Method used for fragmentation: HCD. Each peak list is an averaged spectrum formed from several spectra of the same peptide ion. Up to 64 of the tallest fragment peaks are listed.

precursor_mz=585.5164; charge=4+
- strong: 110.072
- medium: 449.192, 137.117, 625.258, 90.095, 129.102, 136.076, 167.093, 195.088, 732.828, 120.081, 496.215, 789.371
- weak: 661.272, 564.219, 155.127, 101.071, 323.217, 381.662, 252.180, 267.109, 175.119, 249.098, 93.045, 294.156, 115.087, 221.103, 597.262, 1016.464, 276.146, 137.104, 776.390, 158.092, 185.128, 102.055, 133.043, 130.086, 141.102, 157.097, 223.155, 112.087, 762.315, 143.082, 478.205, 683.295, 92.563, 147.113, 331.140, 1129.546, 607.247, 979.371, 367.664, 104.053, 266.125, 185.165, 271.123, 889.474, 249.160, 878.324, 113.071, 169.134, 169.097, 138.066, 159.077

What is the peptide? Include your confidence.
HGVSDEHIVMRVTGC[+57.0215]PN[+0.9840]GC[+57.0215]GR
Reliability: high

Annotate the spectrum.
y1: 175.119
y4: 449.192
y5: 564.219
y6: 661.272
y6++: 331.140
y8: 878.324
y9: 979.371
y12++: 683.295
y13++: 732.828
y14++: 789.371
b2: 195.088
b3: 294.156
b5: 496.215
b6: 625.258
b7: 762.315
b7++: 381.662
y1-NH3: 158.092
b3-H2O: 276.146
b5-H2O: 478.205
b6-H2O: 607.247
a2: 167.093
a6: 597.262
internal-GV-CO: 129.102
internal-GV: 157.097
internal-TG: 159.077
internal-EH-H2O: 249.098
internal-EH: 267.109
imm. E: 102.055
imm. M: 104.053
imm. H: 110.072
imm. R-NH3: 112.087
imm. C(cam): 133.043